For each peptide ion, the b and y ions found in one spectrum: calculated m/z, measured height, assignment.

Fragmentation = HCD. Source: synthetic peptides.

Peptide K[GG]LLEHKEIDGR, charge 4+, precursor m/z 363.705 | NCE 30
175.119 70 y1
230.629 10 y4++
232.140 999 y2
285.487 70 y7+++
347.167 470 y3
356.229 50 b2
359.198 140 y6++
366.196 90 y9+++
403.891 50 y10+++
427.728 779 y7++
460.251 290 y4
469.313 20 b3
492.249 280 y8++
548.791 450 y9++
589.294 669 y5
605.333 330 y10++
610.835 10 b9++
717.389 509 y6
854.448 80 y7
983.490 40 y8

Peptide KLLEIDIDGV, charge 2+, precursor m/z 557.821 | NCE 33
118.086 549 y1
175.108 769 y2
242.186 100 b2
290.135 210 y3
355.270 240 b3
356.716 20 b6++
403.219 20 y4
484.313 270 b4
597.397 430 b5
712.424 999 b6
825.508 280 b7
940.535 400 b8
997.556 160 b9

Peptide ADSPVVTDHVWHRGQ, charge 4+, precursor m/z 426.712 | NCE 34
147.076 30 y1
187.071 360 b2
204.098 20 y2
249.133 20 y4++
274.103 70 b3
342.172 40 y5++
360.199 200 y3
371.156 50 b4
379.185 10 y9+++
391.706 50 y6++
460.236 370 y7++
470.225 40 b5
477.581 60 y12+++
497.258 460 y4
517.749 130 y8++
568.273 390 y9++
617.807 500 y10++
667.342 240 y11++
683.337 999 y5
715.868 40 y12++
782.406 350 y6
919.465 90 y7
1034.491 50 y8
1135.539 70 y9
1234.608 20 y10

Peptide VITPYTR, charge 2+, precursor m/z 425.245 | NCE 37
175.119 330 y1
213.160 420 b2
268.645 340 y4++
276.167 160 y2
314.207 20 b3
439.230 360 y3
536.283 999 y4
637.330 769 y5
750.414 130 y6